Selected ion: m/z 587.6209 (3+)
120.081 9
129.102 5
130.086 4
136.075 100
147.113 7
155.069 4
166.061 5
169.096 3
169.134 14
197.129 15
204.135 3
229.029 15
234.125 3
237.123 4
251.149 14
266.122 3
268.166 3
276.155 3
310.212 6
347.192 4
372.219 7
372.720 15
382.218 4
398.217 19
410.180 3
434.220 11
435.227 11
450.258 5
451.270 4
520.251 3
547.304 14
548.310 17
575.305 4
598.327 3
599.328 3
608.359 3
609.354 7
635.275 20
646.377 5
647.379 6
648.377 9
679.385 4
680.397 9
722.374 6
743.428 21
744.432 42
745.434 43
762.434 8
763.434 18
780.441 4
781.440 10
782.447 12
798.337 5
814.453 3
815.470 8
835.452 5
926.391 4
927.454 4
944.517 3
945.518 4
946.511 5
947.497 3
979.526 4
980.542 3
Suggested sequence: RFTDDYQLFEELGK [95%]
Formula: C80H117N19O26
Precursor error: -0.5 ppm
Share of listed intensity explained: 29%
Bond coverage: 8 of 13
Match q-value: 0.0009
Organism: Homo sapiens
Precursor neutral mass: 1759.841 Da
Cleavage: one end was not made by the enzyme
Order taken from the database: R1-D4, E10-L12
Assigned peaks: immonium F at 120.081, y1-H2O at 129.102, y1-NH3 at 130.086, immonium Y at 136.075, y1 at 147.113, y2 at 204.135, b4 at 520.251, y5 at 575.305, b5 at 635.275, y6 at 722.374, b6 at 798.337, y7 at 835.452, b7 at 926.391, y8-H2O at 945.518

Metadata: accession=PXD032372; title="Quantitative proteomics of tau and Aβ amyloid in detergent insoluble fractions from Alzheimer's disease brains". The sample comes from Homo sapiens. Sample conditions: material: frontal cortex; clinical group: Alzheimer's disease. Enzymatic digestion was performed using trypsin. These are HCD spectra acquired on Orbitrap Eclipse.